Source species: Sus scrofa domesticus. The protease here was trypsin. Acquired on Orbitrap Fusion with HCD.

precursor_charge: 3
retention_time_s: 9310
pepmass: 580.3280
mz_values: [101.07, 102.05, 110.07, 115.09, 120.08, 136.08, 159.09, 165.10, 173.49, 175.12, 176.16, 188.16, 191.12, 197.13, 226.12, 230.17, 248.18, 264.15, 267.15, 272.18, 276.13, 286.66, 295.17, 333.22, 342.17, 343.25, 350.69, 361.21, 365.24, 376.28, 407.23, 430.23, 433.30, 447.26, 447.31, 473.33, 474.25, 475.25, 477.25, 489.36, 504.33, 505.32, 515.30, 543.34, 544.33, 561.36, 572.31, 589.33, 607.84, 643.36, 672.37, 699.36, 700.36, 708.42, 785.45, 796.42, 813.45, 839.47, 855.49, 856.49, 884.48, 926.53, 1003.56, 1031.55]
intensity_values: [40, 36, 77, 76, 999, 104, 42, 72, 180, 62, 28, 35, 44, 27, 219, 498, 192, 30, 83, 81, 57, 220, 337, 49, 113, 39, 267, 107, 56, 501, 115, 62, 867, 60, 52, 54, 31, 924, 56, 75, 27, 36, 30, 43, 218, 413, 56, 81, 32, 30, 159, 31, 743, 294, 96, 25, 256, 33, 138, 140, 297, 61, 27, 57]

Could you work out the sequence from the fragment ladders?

The neutral mass is 1737.962 Da for the 3+ precursor at m/z 580.3280.

y series from the C-terminal end, starting value H2O + H+ (19.018):
y1 376.28: +357.26 = K(+229.16)
y2 433.30: +57.02 = G
y3 561.36: +128.06 = Q
y4 708.42: +147.06 = F
y5 855.49: +147.07 = F
y6 926.53: +71.04 = A
Remainder from the last y ion to MH+: 812.44 = a stretch of undetermined residues

b ladder (N-terminus first), start = proton (1.007):
b1 361.21: +360.20 = M with the terminal +229.16
b2 475.25: +114.04 = N
b3 572.31: +97.06 = P
b4 700.36: +128.05 = Q
b5 813.45: +113.09 = L/I
b6 884.48: +71.03 = A
b7 1031.55: +147.07 = F

The sequence assigned to this spectrum is (+229.16)-MNPQLAFFQGK(+229.16), and its computed mass is 1737.964 Da. Note that the steps do not separate L from I.

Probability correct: 0.99
Ion assignments:
ion	m/z
imm(Q)	101.07
imm(F)	120.08
int(PQ)	226.12
tag ion	230.17
int(FQ)	276.13
a1	333.22
b1	361.21
y1	376.28
y2	433.30
a2	447.26
b2	475.25
y3-18	543.34
y3-17	544.33
y3	561.36
b3	572.31
a4	672.37
b4	700.36
y4	708.42
a5	785.45
b5-17	796.42
b5	813.45
y5	855.49
a6	856.49
b6	884.48
y6	926.53
a7	1003.56
b7	1031.55